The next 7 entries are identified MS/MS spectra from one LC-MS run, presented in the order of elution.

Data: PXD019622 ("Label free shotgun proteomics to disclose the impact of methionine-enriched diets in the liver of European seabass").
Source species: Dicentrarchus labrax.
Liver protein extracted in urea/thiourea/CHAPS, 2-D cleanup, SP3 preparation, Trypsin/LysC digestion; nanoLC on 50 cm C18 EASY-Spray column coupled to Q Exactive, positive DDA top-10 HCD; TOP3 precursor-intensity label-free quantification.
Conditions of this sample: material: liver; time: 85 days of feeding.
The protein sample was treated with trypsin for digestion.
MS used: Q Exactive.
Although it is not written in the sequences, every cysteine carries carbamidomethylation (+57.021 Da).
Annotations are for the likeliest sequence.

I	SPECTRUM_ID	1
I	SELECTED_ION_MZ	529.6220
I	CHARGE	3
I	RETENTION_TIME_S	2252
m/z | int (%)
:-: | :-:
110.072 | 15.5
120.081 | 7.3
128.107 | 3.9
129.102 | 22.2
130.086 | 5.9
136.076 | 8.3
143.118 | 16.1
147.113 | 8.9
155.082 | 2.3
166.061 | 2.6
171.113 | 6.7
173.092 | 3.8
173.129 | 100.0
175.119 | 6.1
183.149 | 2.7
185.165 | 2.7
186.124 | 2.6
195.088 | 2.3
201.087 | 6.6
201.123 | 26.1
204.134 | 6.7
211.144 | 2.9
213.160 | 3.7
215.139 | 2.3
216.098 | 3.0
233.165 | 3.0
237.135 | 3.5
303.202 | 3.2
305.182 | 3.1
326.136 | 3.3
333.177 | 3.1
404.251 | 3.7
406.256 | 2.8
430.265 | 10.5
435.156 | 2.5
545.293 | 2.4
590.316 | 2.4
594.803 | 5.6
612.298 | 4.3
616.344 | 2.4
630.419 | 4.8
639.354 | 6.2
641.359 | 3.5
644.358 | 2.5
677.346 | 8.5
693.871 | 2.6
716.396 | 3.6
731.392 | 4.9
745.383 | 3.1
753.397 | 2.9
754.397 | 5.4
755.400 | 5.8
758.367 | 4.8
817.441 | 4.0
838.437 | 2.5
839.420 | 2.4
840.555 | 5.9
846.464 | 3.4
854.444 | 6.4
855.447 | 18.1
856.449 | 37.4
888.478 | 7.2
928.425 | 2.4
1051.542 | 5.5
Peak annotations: y1 +K 147.113; y3 +GE 333.177; y5 +EK 590.316; y6 +S 677.346; y10 1051.542; y11^2 +H 594.803; y13^2 +VV 693.871; b2 +SL 201.123; y1-18 129.102; y1-17 130.086; a2 173.129; immonium H 110.072; immonium F 120.081
Peptide call: SLVVHGFAVSEKGEK
Match probability: 98%
Precursor mass error: -1.4 ppm; Intensity explained: 44%; Taxon: Dicentrarchus labrax

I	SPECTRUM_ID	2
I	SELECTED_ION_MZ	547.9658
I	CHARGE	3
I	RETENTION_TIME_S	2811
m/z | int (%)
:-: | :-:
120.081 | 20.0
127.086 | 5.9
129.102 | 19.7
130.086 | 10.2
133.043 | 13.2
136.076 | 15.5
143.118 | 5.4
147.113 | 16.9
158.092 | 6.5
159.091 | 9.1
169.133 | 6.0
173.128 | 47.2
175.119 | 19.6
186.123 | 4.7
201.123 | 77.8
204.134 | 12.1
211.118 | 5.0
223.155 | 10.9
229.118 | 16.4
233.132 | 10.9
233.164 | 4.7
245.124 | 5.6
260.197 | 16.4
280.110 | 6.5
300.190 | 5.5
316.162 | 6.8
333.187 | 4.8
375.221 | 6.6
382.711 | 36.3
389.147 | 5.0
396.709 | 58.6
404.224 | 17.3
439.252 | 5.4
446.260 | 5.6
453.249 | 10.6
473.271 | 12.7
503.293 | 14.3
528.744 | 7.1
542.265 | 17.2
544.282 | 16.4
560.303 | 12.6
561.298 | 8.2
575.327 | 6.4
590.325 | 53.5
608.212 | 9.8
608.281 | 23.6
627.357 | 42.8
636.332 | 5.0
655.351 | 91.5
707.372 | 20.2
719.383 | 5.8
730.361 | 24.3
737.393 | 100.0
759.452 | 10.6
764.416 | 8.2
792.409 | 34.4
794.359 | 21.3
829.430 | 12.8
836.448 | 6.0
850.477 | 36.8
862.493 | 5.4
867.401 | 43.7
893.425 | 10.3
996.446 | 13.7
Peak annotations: y1 +R 175.119; y3 +AS 333.187; y4 +A 404.224; y5 +V 503.293; y6 +S 590.325; y7 +F 737.393; y8 +I 850.477; b5 542.265; b6 +I 655.351; b7 +H 792.409; b7^2 396.709; b8^2 +I 453.249; y1-17 158.092; y2-17 245.124; y3-17 316.162; y7-18 719.383; b2-17 211.118; b10-18^2 561.298; a6 627.357; a7 764.416; immonium F 120.081
Peptide call: AREQGIHIFSVAASR
Match probability: 99%
Precursor mass error: +0.5 ppm; Intensity explained: 47%; Taxon: Dicentrarchus labrax
Likely co-fragmented peptide: VECFNADLK, 2+, precursor 548.26. Ions: y1 147.113; b2 229.118; y2 260.197; y3 375.221; b3 389.147; y4 446.260; y5 560.303; y6 707.372; y7 867.401; y8 996.446

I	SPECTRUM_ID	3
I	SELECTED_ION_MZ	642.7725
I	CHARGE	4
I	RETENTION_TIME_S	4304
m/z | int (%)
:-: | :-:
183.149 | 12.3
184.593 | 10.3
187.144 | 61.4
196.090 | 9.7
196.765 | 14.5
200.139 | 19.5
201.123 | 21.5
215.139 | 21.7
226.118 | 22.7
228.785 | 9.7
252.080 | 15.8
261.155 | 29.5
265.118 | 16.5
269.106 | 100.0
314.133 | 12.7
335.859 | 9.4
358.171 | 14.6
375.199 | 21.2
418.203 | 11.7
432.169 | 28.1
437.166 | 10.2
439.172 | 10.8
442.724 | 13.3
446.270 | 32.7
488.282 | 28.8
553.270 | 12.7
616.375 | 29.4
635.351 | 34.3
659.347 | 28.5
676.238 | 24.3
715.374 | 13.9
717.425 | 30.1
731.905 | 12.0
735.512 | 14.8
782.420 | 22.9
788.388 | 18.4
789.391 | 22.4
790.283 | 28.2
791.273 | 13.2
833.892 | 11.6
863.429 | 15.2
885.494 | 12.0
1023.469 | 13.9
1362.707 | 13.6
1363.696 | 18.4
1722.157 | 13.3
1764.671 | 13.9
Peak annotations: y2 +NK 261.155; y3 +N 375.199; y4 +L 488.282; y5 +F 635.351; y6 +F 782.420; b2 +MH 269.106; b3 +Y 432.169; b5 +ED 676.238; b6 +N 790.283; y3-17 358.171; int(PTD) 314.133
Peptide call: MHYEDNPTDHDHM[Oxidation]FFFLNNK
Match probability: 90%
Precursor mass error: -1.0 ppm; Intensity explained: 35%
Likely co-fragmented peptide: TLEQHNWNIEAAVQDR, 3+, precursor 641.98. Ions: b2 215.139; y3 418.203; y6 659.347; y7 788.388; b8 1023.469

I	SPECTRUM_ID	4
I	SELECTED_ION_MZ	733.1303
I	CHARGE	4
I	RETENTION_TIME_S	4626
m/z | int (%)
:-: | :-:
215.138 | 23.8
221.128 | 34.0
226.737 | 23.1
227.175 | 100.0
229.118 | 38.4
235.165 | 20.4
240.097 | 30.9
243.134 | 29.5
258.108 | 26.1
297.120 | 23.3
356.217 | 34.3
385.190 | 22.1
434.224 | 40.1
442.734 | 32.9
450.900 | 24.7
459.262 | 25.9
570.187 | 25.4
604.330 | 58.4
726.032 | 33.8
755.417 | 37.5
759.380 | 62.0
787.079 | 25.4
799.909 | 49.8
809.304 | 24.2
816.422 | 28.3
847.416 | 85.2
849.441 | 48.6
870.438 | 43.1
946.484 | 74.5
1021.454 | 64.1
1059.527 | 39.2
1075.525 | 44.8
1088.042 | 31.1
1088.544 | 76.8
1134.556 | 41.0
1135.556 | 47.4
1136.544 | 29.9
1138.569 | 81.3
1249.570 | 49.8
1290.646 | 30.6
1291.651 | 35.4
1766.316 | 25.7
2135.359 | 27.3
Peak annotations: y4 459.262; y14^2 799.909; y15^2 +V 849.441; y17^2 +GH 946.484; y19^2 +PE 1059.527; y20^2 +G 1088.042; y21^2 +T 1138.569; y21^3 759.380; b2 +IL 227.175; b3 +E 356.217; y8-17 870.438; y20^2+i 1088.544
Peptide call: ILEQGITGPEGHVLSRPEEVEAEAVNR
Match probability: 90%
Precursor mass error: -0.7 ppm; Intensity explained: 38%; Taxon: Dicentrarchus labrax

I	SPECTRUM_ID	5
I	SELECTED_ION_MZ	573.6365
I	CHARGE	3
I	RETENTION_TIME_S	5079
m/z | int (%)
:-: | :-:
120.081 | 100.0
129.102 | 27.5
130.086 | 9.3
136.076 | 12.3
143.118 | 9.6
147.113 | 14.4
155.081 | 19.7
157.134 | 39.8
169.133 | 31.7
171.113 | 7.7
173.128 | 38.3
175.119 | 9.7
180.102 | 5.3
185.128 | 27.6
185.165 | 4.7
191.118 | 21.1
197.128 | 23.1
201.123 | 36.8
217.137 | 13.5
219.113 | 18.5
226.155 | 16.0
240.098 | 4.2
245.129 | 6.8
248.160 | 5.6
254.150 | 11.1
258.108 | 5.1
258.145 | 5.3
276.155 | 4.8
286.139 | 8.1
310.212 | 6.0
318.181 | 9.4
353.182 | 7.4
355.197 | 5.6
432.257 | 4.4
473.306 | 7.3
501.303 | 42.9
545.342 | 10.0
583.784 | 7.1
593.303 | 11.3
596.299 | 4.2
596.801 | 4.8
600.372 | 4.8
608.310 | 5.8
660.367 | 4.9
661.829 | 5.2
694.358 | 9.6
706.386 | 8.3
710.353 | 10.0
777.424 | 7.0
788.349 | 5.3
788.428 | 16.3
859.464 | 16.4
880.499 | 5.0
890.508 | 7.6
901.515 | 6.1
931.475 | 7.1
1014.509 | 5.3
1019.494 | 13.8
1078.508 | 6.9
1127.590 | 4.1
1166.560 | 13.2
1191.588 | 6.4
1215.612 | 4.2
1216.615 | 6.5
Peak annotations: y1 +R 175.119; y3 +KE 432.257; y4 +L 545.342; y5 +D 660.367; y7 +GA 788.428; y8 +A 859.464; y9 +C 1019.494; y10 +F 1166.560; y10^2 583.784; y12^2 +GV 661.829; y13^2 +P 710.353; b2 +SL 201.123; b9 931.475; a2 173.128; int(VPG) 254.150; int(LVP) 310.212; immonium F 120.081
Peptide call: SLVPGVFCAGADLKER
Match probability: 99%
Precursor mass error: +3.2 ppm; Intensity explained: 37%; Taxon: Dicentrarchus labrax

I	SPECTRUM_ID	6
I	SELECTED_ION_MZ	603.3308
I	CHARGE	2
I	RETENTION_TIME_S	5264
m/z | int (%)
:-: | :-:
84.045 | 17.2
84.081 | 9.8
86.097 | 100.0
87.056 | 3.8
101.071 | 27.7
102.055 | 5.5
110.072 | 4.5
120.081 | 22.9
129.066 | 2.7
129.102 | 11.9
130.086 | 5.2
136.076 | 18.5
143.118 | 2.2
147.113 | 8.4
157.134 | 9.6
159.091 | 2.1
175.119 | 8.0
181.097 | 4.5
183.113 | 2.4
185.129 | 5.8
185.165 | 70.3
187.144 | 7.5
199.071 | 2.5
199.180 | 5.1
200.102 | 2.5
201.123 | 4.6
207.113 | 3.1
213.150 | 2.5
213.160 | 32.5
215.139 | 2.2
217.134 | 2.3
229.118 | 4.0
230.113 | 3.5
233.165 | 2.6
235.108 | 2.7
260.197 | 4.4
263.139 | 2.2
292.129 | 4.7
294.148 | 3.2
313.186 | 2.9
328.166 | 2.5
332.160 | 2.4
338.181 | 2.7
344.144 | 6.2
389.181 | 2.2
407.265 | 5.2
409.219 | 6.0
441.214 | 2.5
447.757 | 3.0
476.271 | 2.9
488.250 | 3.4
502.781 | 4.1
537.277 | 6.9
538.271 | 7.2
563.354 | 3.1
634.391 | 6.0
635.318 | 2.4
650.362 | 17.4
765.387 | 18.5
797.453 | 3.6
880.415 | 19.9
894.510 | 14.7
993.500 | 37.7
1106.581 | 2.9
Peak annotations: y1 +R 175.119; y2 +Y 338.181; y3 +A 409.219; y4 +Q 537.277; y5 +L 650.362; y6 +D 765.387; y7 +D 880.415; y8 +L 993.500; y9 +I 1106.581; b2 +VI 213.160; y8-18^2 488.250; a2 185.165; int(QA) 200.102; int(LD-28) 201.123; int(AY-28) 207.113; int(LD) 229.118; int(AY) 235.108; int(LQA) 313.186; int(LDD) 344.144; immonium Q-17 84.045; immonium L/I 86.097; immonium Q 101.071; immonium Y 136.076
Peptide call: VILDDLQAYR
Match probability: 99%
Precursor mass error: +1.5 ppm; Intensity explained: 67%; Taxon: Dicentrarchus labrax

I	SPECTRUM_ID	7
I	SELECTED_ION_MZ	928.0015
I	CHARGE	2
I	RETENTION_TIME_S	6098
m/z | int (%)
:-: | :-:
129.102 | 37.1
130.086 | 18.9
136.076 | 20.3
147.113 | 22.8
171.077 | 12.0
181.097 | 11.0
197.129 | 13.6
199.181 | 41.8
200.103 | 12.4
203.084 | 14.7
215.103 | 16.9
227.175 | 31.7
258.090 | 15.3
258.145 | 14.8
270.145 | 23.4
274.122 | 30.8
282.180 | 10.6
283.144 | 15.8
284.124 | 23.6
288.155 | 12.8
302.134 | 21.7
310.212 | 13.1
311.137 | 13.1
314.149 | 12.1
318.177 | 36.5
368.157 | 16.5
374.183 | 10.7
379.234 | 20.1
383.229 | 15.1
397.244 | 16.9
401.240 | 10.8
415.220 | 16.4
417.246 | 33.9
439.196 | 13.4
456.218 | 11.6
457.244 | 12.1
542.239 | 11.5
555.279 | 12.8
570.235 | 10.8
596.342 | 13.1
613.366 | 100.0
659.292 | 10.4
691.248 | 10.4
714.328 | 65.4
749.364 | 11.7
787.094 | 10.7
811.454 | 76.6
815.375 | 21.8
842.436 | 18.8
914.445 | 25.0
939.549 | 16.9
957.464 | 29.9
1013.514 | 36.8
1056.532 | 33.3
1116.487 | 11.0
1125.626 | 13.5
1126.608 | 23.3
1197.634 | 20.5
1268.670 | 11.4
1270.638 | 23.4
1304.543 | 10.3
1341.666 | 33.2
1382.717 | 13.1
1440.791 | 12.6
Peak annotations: y1 +K 147.113; y7 811.454; y8 +K 939.549; y9 +W 1125.626; b2 +VD 215.103; b3 +S 302.134; b4 +I 415.220; y1-18 129.102; y1-17 130.086; y2-18 258.145; b3-18 284.124
Peptide call: VDSIISDWKPPEVIEK
Match probability: 90%
Precursor mass error: +5.9 ppm; Intensity explained: 20%; Taxon: Dicentrarchus labrax